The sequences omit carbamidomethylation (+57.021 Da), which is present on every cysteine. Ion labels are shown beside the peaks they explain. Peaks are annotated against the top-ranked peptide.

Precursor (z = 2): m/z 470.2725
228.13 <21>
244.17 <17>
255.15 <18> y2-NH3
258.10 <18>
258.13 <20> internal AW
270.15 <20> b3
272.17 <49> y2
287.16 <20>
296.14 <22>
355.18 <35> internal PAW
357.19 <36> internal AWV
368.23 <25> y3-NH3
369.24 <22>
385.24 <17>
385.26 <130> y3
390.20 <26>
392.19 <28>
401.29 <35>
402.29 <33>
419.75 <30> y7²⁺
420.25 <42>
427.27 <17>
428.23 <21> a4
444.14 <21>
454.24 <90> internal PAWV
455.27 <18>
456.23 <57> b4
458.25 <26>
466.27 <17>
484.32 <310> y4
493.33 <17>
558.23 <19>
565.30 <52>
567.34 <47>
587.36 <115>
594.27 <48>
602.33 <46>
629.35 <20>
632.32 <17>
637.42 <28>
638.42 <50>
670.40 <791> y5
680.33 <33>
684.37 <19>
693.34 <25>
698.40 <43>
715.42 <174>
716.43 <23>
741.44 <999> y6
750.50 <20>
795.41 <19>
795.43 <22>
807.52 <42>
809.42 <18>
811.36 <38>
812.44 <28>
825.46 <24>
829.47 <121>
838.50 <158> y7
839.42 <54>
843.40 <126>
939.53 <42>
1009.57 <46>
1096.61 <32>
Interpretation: TPAWVIPR, probability 0.99
Calculated mass: 938.5338 Da
Share of listed intensity explained: 61%
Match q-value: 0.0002
Order not shown by the fragments: P7-R8

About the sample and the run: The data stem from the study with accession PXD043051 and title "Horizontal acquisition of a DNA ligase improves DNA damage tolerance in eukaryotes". Organism(s): Adineta vaga. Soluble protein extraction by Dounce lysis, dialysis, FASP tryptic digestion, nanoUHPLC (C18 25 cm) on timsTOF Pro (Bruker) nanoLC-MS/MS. Experimental condition: material: whole animal soluble protein extract. The digest was prepared with trypsin. Tandem mass spectra were obtained on timsTOF Pro.